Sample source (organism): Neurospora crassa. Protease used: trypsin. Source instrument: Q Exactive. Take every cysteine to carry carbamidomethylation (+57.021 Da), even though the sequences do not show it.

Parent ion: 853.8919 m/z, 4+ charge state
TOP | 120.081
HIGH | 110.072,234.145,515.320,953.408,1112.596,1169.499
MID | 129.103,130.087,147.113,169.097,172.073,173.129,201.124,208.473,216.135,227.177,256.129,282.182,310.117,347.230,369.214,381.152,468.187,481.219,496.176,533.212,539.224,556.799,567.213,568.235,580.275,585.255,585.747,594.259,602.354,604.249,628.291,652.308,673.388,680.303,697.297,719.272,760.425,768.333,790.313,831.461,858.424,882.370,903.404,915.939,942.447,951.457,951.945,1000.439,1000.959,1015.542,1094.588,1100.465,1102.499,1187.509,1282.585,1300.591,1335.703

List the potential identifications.
GNDSVSHANAFSLLADAGDHPGS[Phospho]PPSASASPALSK (almost certain, 99%)

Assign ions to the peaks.
imm. H at 110.072, imm. F at 120.081, y1-H2O at 129.103, y1-NH3 at 130.087, y1 at 147.113, internal-PA at 169.097, b2 at 172.073, y4-NH3^2 at 201.124, y2-H2O at 216.135, internal-LL at 227.177, y2 at 234.145, internal-PSA at 256.129, internal-PAL at 282.182, internal-GDH at 310.117, y3 at 347.230, internal-SPAL at 369.214, internal-AGDH at 381.152, y5 at 515.320, y12^2 at 556.799, b12-H2O^2 at 585.255, b12-NH3^2 at 585.747, b12^2 at 594.259, y6 at 602.354, y7 at 673.388, b7 at 697.297, y8 at 760.425, b8 at 768.333, y9 at 831.461, y19-H3PO4^2 at 858.424, b9 at 882.370, y20-H3PO4^2 at 915.939, y21-H3PO4^2 at 951.457, b10 at 953.408, y21^2 at 1000.439, y11 at 1015.542, y12-H2O at 1094.588, b11 at 1100.465, y12 at 1112.596, b12-H2O at 1169.499, b12 at 1187.509, b13-H2O at 1282.585, b13 at 1300.591, y15-H3PO4 at 1335.703